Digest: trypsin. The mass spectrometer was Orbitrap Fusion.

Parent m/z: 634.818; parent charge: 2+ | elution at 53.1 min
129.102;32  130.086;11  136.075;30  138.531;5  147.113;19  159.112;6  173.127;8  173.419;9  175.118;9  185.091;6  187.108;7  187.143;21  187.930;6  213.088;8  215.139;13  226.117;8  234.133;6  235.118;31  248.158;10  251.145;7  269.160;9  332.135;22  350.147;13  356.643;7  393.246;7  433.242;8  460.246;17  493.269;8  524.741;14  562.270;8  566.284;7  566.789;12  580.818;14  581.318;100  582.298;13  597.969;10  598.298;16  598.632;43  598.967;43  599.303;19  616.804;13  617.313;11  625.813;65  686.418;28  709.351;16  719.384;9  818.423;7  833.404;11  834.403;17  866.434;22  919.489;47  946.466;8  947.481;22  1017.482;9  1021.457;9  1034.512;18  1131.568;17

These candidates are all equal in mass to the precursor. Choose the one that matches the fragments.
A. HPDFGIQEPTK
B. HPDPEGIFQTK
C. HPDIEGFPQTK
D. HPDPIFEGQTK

D fits best. Matched fragment ions of the b and y series: 10 for A, 10 for B, 10 for C and 12 for D.

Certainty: confident
Peak labels: 129.102 -> y1-H2O, 130.086 -> y1-NH3, 147.113 -> y1, 235.118 -> b2, 248.158 -> y2, 332.135 -> b3-H2O, 350.147 -> b3, 433.242 -> y4, 460.246 -> y8++, 566.284 -> y10++, 625.813 -> prec-H2O++, 709.351 -> y6, 919.489 -> y8, 1017.482 -> y9-NH3, 1021.457 -> b9, 1034.512 -> y9, 1131.568 -> y10